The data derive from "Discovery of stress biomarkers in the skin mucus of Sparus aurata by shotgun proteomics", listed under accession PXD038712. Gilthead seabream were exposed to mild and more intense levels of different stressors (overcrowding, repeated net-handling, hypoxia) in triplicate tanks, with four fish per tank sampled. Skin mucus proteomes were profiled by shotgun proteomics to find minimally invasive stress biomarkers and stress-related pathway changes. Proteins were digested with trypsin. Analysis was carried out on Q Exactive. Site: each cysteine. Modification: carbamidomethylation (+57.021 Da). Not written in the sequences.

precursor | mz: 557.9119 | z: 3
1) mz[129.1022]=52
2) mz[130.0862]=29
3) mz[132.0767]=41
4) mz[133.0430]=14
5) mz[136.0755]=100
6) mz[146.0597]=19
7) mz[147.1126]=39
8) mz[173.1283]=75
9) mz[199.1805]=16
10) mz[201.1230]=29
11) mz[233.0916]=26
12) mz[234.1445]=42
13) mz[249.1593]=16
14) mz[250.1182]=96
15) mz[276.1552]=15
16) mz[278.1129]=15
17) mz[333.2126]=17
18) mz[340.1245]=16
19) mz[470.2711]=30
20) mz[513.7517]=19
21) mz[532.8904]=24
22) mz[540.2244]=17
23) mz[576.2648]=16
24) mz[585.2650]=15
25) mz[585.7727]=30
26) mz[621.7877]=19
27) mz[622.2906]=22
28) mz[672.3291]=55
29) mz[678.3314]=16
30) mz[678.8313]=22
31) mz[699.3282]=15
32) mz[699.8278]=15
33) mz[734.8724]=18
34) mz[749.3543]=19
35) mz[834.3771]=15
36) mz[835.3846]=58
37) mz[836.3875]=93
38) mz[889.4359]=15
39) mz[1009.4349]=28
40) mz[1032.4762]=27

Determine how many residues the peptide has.
14 residues in total.

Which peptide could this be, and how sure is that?
NCDIHSCISDHVSK, probability 99%

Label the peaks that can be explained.
y1-H2O 129.1022, y1-NH3 130.0862, immonium C(cam) 133.0430, y1 147.1126, y2 234.1445, y3 333.2126, internal SDH 340.1245, y4 470.2711, y10-H2O^2 576.2648, y10^2 585.2650, y6 672.3291, y12^2 699.3282, y12^2 isotope 699.8278, y9 1032.4762

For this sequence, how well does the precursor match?
Calculation gives m/z 557.9120, hence an error of -0.1 ppm.